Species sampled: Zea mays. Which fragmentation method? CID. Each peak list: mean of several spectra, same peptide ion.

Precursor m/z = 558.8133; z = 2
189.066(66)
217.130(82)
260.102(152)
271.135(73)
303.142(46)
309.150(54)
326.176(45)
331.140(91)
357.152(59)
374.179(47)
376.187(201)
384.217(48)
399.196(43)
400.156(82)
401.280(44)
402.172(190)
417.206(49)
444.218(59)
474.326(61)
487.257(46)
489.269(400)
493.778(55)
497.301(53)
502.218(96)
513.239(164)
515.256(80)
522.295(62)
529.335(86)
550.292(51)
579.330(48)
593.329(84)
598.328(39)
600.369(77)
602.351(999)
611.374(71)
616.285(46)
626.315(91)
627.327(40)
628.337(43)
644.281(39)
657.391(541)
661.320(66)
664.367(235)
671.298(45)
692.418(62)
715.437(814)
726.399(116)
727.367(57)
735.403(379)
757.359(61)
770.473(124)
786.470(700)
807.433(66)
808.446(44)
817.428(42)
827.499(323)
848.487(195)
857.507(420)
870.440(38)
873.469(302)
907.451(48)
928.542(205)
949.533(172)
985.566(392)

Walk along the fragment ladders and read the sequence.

The 2+ precursor at m/z 558.8133 corresponds to a neutral mass of 1115.612 Da.

The y series goes from the C-terminus, and its starting value is water plus a proton (19.018):
y? 376.187: +357.169 = a gap (residues unknown)
y? 489.269: +113.082 = L/I
y? 602.351: +113.082 = L/I
y? 715.437: +113.086 = L/I
y? 786.470: +71.033 = A
y? 857.507: +71.037 = A
y? 928.542: +71.035 = A
y? 985.566: +57.024 = G
Interval from the last y ion to the full peptide (MH+): 131.05 = M

The b series goes from the N-terminus, and its starting value is a proton (1.007):
b2 189.066: +188.059 = a gap (could be G + M, in either order)
b3 260.102: +71.036 = A
b4 331.140: +71.038 = A
b5 402.172: +71.032 = A
b6 515.256: +113.084 = L/I
b7 628.337: +113.081 = L/I

These singly charged ions give only part of the sequence: MGAAALLL(357.169 Da). L stands for leucine or isoleucine, which have the same mass.

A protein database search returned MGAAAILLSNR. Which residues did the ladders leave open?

357.169 = SNR (calculated 357.176)
Its calculated mass is 1115.612 Da, and the precursor gives 1115.612.

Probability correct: 99%
Identified fragments:
- 602.351: y5
- 715.437: y6
- 786.470: y7
- 857.507: y8
- 489.269: y4
- 985.566: y10
- 928.542: y9
- 376.187: y3
- 402.172: b5
- 260.102: b3
- 331.140: b4
- 515.256: b6
- 271.135: int. GAAA
- 189.066: b2
- 550.292: p-NH3++
- 374.179: a5
- 487.257: a6
- 303.142: a4
- 628.337: b7